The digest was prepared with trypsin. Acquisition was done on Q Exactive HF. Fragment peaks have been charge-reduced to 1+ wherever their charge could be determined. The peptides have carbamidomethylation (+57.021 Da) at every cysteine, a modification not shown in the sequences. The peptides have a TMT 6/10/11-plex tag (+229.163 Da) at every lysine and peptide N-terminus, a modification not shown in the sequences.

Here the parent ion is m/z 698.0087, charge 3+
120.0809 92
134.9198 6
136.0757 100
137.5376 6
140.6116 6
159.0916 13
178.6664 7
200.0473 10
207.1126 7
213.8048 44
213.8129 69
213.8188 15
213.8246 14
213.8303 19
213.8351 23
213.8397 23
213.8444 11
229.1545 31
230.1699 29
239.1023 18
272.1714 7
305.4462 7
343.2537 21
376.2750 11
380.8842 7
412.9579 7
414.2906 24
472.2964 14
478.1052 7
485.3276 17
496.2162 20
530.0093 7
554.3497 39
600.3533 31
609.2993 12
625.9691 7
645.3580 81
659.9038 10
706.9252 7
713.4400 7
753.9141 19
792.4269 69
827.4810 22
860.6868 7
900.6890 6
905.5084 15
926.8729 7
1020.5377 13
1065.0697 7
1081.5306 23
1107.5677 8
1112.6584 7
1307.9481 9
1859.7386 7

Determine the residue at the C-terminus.
G, glycine.

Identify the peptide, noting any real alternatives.
LAACFLDSMATLGMAAYG
Confidence: almost certain

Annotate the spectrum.
120.08 -> immonium F, 136.08 -> immonium Y, 230.17 -> intact tag, 239.10 -> y2+, 343.25 -> b1+, 414.29 -> b2+, 485.33 -> b3+, 645.36 -> b4+, 792.43 -> b5+, 905.51 -> b6+, 1020.54 -> b7+, 1107.57 -> b8+

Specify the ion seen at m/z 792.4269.
m/z 792.4269, ion b5+, the first 5 residues (LAACF), charge 1+.